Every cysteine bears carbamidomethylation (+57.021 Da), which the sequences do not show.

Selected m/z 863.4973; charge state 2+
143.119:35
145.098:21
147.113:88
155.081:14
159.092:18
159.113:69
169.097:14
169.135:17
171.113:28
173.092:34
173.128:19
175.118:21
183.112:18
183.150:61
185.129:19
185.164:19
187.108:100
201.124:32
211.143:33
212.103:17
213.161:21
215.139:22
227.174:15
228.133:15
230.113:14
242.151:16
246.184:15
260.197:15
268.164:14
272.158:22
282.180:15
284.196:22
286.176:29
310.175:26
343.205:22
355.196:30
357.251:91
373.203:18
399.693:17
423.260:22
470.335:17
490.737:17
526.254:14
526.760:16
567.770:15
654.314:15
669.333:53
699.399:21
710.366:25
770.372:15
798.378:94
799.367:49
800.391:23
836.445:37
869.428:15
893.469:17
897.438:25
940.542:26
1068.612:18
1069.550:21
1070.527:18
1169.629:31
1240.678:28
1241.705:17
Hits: {"SVVSLATGAGAIYLLYK": 0.99}
Mods: none; Molecular formula: C81H132N18O23; Protein match: Armadillo repeat-containing protein 12 (ARMC12, Q5T9G4); Location: 17-33; Neutral mass: 1724.980 Da
Labelled peaks: 147.113 = y1, 159.113 = a2, 169.097 = b2-H2O, 187.108 = b2, 212.103 = int ATG-H2O, 230.113 = int ATG, 242.151 = int GAI, 268.164 = b3-H2O, 272.158 = int SLA, 286.176 = b3, 310.175 = y2, 355.196 = b4-H2O, 373.203 = b4, 423.260 = y3, 699.399 = y5, 940.542 = y8, 1068.612 = y10, 1240.678 = y12

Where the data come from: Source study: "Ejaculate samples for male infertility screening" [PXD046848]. The sample originates from Homo sapiens. Conditions of this sample: material: whole ejaculate; clinical group: healthy normozoospermic fertile. Cleavage enzyme: trypsin. Acquisition instrument: Q Exactive HF.